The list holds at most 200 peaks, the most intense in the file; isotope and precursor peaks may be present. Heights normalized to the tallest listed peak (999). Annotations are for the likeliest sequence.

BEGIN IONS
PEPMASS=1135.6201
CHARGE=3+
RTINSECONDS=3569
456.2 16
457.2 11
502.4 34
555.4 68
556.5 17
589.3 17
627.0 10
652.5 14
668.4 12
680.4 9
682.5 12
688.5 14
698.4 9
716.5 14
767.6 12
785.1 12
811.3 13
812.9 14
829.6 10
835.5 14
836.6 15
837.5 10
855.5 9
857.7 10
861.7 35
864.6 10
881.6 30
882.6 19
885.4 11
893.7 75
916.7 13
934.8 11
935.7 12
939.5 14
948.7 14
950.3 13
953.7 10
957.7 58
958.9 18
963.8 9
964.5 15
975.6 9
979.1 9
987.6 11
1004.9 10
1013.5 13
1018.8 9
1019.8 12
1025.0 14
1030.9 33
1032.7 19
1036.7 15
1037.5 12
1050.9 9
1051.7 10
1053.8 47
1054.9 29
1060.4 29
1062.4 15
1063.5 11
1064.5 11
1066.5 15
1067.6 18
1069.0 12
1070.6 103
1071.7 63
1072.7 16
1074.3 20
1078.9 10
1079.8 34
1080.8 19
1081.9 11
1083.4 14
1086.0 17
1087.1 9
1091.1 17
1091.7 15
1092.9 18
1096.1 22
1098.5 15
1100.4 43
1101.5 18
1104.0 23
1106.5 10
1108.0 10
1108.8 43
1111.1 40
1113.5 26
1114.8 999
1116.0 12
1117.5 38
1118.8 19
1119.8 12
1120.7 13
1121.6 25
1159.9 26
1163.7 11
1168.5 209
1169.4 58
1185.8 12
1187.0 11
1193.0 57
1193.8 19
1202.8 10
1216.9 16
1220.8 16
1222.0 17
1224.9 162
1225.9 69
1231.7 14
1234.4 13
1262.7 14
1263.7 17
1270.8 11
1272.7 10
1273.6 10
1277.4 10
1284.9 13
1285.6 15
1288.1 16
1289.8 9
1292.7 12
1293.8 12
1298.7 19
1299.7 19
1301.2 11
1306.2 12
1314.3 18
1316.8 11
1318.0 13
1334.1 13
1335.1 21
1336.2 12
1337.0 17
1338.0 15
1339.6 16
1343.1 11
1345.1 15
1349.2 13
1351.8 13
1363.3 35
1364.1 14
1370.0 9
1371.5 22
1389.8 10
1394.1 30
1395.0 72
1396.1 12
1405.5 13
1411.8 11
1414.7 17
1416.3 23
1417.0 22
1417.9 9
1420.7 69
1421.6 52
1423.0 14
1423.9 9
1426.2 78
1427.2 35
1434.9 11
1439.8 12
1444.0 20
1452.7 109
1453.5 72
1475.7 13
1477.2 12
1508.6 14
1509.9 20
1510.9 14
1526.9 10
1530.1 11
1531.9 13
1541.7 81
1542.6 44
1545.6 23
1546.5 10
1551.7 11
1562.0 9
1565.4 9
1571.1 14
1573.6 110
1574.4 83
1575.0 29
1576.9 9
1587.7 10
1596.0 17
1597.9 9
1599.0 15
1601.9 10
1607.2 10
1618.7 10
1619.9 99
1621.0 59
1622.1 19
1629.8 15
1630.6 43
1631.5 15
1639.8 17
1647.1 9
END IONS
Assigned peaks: 502.4: y4, 555.4: b4, 556.5: b4 iso1, 881.6: b7, 882.6: b7 iso1, 957.7: y9, 1070.6: y10, 1071.7: y10 iso1, 1079.8: b9, 1080.8: b9 iso1, 1114.8: y20 2+, 1168.5: b20 2+, 1224.9: b21 2+, 1395.0: b25 2+, 1452.7: b26 2+, 1573.6: b28 2+, 1619.9: b14, 1621.0: b14 iso1
Proposed peptide: [Carbamidomethyl]-RLIDIVNPTPQTVDALM[Oxidation]RLDLPSGVDIEIK (65%); or RLID[Carbamidomethyl]IVNPTPQTVDALM[Oxidation]RLDLPSGVDIEIK (15%)
Protein: Small ribosomal subunit protein uS10 (rpsJ, P21471)
Residues: 72-101

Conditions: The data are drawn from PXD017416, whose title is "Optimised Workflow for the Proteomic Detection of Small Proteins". Organism: Bacillus subtilis subsp. subtilis str. 168. Recorded for this sample: strain: 168 trp+; material: cells (intracellular proteins); extract: Lys-C digest; method: LTQ Orbitrap Elite, CID. Ions fragmented via CID. MS2 resolution: low (0.5 m/z tolerance).